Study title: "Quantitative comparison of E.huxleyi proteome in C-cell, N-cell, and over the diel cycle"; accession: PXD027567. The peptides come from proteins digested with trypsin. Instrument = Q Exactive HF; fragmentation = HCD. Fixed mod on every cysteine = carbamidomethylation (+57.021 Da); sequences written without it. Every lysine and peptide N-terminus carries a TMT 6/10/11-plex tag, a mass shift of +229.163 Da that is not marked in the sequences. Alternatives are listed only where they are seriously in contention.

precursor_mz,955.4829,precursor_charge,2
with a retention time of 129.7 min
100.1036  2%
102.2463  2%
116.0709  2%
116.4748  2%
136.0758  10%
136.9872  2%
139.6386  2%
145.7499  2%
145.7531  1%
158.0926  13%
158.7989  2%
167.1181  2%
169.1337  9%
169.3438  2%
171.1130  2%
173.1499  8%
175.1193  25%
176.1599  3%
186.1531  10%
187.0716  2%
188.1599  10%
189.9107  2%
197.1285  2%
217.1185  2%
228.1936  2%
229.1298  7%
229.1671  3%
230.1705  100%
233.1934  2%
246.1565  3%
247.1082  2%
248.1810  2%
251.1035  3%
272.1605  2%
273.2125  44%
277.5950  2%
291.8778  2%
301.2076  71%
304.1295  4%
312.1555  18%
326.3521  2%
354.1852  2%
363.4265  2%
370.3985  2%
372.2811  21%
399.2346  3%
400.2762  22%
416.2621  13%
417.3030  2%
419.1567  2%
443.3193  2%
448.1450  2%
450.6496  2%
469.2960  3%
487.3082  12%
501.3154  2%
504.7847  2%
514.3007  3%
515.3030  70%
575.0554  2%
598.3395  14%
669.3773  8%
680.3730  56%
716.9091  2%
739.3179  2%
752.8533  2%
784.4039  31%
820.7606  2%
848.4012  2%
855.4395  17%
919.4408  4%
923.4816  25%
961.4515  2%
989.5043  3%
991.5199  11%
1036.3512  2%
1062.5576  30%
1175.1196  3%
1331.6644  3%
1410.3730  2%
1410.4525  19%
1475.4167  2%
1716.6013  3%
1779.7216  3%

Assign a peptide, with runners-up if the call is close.
AVDM(+15.99)ADAPVDYTGLAR [very high, 99%]

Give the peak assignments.
whole tag 230.17; b1 301.21; b3 515.30; y6 680.37; a1 273.21; b6-CH4SO 784.40; y10 1062.56; precursor-CH4SO²⁺ 923.48; y1 175.12; b2 400.28; a2 372.28; internal PVD 312.16; b7-CH4SO 855.44; b4-CH4SO 598.34; y4 416.26; y1-NH3 158.09; a3 487.31; y9 991.52; immonium Y 136.08; internal PV-CO 169.13; b5-CH4SO 669.38; y2-NH3 229.13; b7 919.44; y2 246.16; y4-NH3 399.23; y13-CH4SO 1331.66; b6 848.40; internal GL 171.11; internal TGL 272.16; internal AD 187.07; internal PV 197.13